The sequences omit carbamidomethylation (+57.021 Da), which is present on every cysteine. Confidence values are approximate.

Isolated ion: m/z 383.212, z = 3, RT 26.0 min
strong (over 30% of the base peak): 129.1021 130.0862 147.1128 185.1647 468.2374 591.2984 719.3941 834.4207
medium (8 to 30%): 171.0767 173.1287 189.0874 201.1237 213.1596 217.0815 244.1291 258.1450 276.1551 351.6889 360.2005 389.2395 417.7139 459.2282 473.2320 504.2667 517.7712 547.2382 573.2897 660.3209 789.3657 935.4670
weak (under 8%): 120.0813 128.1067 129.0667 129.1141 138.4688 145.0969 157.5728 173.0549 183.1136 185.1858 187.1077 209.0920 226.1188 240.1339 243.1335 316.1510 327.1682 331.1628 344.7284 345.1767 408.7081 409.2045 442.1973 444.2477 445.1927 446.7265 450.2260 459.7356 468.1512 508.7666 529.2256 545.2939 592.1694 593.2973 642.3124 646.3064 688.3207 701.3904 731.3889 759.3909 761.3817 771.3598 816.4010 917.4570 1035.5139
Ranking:
1. IVTDKSDLEK | 99%
Modified residues: none | Formula: C49H86N12O19 | Intensity explained: 82% | Bond coverage: 9 of 9 | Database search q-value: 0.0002 | Protein match: Thioredoxin (RvY_10794-1, A0A1D1VDX6) | Organism: Ramazzottius varieornatus | Order not shown by the fragments: none
Identified fragments:
| m/z | ion |
|---|---|
| 129.1021 | y1-H2O |
| 130.0862 | y1-NH3 |
| 147.1128 | y1 |
| 173.1287 | int. VT-CO |
| 183.1136 | int. VT-H2O |
| 185.1647 | a2 |
| 189.0874 | int. TD-CO |
| 201.1237 | int. VT |
| 213.1596 | b2 |
| 217.0815 | int. TD |
| 243.1335 | int. LE |
| 244.1291 | int. DK |
| 258.1450 | y2-H2O |
| 276.1551 | y2 |
| 316.1510 | int. VTD |
| 327.1682 | int. TDK-H2O |
| 331.1628 | int. DKS |
| 345.1767 | int. TDK |
| 351.6889 | y6-NH3++ |
| 360.2005 | y6++ |
| 389.2395 | y3 |
| 408.7081 | y7-H2O++ |
| 409.2045 | y7-NH3++ |
| 417.7139 | y7++ |
| 444.2477 | int. VTDK |
| 445.1927 | int. SDLE |
| 459.2282 | y8-H2O++ |
| 468.2374 | y8++ |
| 504.2667 | y4 |
| 508.7666 | y9-H2O++ |
| 517.7712 | y9++ |
| 573.2897 | y5-H2O |
| 591.2984 | y5 |
| 719.3941 | y6 |
| 731.3889 | a7 |
| 759.3909 | b7 |
| 834.4207 | y7 |
| 917.4570 | y8-H2O |
| 935.4670 | y8 |

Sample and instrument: The study covers Ramazzottius varieornatus and Hypsibius exemplaris. Sample conditions: material: storage cells; treatment: starved 48 h. The sample was digested using trypsin. Setup: Orbitrap Exploris 480, HCD.